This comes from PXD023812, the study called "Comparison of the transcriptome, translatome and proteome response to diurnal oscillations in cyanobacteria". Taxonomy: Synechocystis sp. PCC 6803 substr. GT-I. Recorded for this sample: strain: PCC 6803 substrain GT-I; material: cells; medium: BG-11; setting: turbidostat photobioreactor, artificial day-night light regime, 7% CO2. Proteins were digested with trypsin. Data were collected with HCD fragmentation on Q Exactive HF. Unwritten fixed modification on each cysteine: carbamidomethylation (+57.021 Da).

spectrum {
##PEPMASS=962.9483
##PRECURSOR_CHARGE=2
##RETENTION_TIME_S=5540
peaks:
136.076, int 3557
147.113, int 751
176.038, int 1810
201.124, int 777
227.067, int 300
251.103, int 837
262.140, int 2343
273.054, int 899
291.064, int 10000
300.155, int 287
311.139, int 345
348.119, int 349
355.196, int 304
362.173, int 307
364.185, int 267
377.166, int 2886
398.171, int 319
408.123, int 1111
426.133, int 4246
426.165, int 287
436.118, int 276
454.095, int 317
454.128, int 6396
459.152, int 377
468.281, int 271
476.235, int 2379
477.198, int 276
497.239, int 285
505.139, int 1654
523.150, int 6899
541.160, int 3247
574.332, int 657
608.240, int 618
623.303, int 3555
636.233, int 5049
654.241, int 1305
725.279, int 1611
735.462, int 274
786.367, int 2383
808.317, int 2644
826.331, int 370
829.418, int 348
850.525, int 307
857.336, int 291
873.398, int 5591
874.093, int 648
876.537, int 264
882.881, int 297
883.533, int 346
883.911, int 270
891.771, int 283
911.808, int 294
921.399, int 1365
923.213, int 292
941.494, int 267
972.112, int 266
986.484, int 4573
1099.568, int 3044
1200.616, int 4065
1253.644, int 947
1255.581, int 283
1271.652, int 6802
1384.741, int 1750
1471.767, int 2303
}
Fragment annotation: 147.113 is y1 +K; 262.140 is y2 +D; 377.166 is y3 +D; 476.235 is y4 +V; 623.303 is y5 +F; 786.367 is y6 +Y; 873.398 is y7 +S; 986.484 is y8 +L; 1099.568 is y9 +L; 1200.616 is y10 +T; 1271.652 is y11 +A; 1384.741 is y12 +I; 1471.767 is y13 +S; 176.038 is b1 +[Formyl]-M[Oxidation]; 291.064 is b2 +D; 454.128 is b3 +Y; 541.160 is b4 +S; 654.241 is b5 +I; 725.279 is b6 +A; 826.331 is b7 +T; 1253.644 is y11-H2O; 227.067 is b2-CH4SO; 273.054 is b2-H2O; 436.118 is b3-H2O; 523.150 is b4-H2O; 636.233 is b5-H2O; 808.317 is b7-H2O; 921.399 is b8-H2O; 426.133 is a3; 201.124 is internal-SI; 251.103 is internal-YS; 311.139 is internal-YF; 362.173 is internal-FVD; 364.185 is internal-YSI; 398.171 is internal-SYF; 477.198 is internal-FVDD; 497.239 is internal-SYFV; 136.076 is imm(Y)
Proposed peptides:
- [Formyl]-M[Oxidation]DYSIATLLSYFVDDK (0.90)
Modified residues: formylation on the N-terminus and oxidation on M1 | Elemental formula: C87H129N17O30S | Theoretical neutral mass: 1923.8812 Da | Precursor mass error: +0.4 ppm | Bonds covered: 15 of 15 | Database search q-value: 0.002 | Protein's organism: Synechocystis sp. | Order not shown by the fragments: none